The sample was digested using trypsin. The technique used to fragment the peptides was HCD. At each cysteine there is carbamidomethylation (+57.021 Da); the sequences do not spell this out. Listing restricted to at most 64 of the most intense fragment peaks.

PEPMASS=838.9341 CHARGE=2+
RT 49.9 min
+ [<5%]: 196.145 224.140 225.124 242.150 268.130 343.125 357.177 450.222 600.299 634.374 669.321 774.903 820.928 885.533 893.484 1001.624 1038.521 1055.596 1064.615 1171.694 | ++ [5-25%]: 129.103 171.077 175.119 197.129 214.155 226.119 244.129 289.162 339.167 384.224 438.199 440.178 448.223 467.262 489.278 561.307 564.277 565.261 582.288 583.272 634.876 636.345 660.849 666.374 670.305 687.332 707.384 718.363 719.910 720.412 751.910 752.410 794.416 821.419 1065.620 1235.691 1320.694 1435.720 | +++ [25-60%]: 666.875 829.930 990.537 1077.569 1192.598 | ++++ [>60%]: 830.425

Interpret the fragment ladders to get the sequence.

Since the precursor at m/z 838.9341 has charge 2+, its neutral mass is 1675.854 Da.

We read the y series from the C-terminus, starting from water plus a proton (19.018):
y1 175.119: +156.101 = R
y2 289.162: +114.043 = N
y4 489.278: +200.116 = perhaps L/I + S, or T + V (order unknown)
y5 636.345: +147.067 = F
y6 707.384: +71.039 = A
y7 794.416: +87.032 = S
y8 893.484: +99.068 = V
y9 990.537: +97.053 = P
y10 1077.569: +87.032 = S
y11 1192.598: +115.029 = D
y12 1320.694: +128.096 = K
y13 1435.720: +115.026 = D
Last y ion to MH+: 241.14 = perhaps L/I + Q (order unknown)

b ladder from the N-terminus, baseline proton = 1.007:
b2 242.150: +241.143 = perhaps L/I + Q (order unknown)
b3 357.177: +115.027 = D
b5 600.299: +243.122 = perhaps D + K, or R + S (order unknown)
b6 687.332: +87.033 = S

Partial sequence: [241.143]DKDSPVSAF[200.116]NR.

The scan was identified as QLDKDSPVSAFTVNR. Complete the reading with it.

241.143 = QL (calculated 241.143)
200.116 = TV (calculated 200.116)
Calculated mass 1675.853 Da; observed 1675.854 Da.

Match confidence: very strong
Peak labels: 175.119 y1 | 289.162 y2 | 489.278 y4 | 636.345 y5 | 707.384 y6 | 794.416 y7 | 893.484 y8 | 990.537 y9 | 1077.569 y10 | 1192.598 y11 | 1320.694 y12 | 660.849 y12^2 | 1435.720 y13 | 718.363 y13^2 | 774.903 y14^2 | 242.150 b2 | 357.177 b3 | 600.299 b5 | 687.332 b6 | 224.140 b2-H2O | 225.124 b2-NH3 | 339.167 b3-H2O | 467.262 b4-H2O | 582.288 b5-H2O | 583.272 b5-NH3 | 669.321 b6-H2O | 670.305 b6-NH3 | 214.155 a2 | 829.930 prec-H2O^2 | 830.425 prec-NH3^2 | 197.129 int. PV | 244.129 int. DK